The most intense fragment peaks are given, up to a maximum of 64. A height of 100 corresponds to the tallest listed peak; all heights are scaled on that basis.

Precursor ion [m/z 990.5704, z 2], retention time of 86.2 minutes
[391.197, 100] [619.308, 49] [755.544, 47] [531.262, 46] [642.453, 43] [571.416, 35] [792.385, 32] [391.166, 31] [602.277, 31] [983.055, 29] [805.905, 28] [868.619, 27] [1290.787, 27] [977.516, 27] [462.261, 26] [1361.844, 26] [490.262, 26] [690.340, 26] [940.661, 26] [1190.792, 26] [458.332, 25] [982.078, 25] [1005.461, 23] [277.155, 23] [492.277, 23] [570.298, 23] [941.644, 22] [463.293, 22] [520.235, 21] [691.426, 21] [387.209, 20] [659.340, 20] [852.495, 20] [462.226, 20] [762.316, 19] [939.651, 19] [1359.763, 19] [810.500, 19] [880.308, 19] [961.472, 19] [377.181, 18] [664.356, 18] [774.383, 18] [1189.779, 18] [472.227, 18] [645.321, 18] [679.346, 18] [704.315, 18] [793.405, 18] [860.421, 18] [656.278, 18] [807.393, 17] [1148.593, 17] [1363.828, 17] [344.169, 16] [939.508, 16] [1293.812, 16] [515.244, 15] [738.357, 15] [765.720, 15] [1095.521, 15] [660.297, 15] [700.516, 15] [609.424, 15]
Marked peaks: y4 458.332, y5 +L 571.416, y6 +A 642.453, y7 +L 755.544, y8 +L 868.619, y9 +A 939.651, y11 +SY 1189.779, y12 +T 1290.787, y13 +A 1361.844, y16(2+) +NVE 852.495, b2 +LY 277.155, b3 +N 391.197, b4 +V 490.262, b5 +E 619.308, b6 +A 690.340, b5-17 602.277, b8-18 860.421, prec-17(2+) 982.078, internal YNV 377.181, y11 isotope 1190.792
Best hit: LYNVEATSYALLALLVVK
Probability: 0.99
Alternatives: n/a
Mods: none
Backbone bonds with an ion: 12 of 17
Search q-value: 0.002
Measured neutral mass: 1979.126 Da
Stretches of unproven order: L1-Y2, S8-Y9, L15-K18

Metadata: Proteins were digested with trypsin. Run on maXis.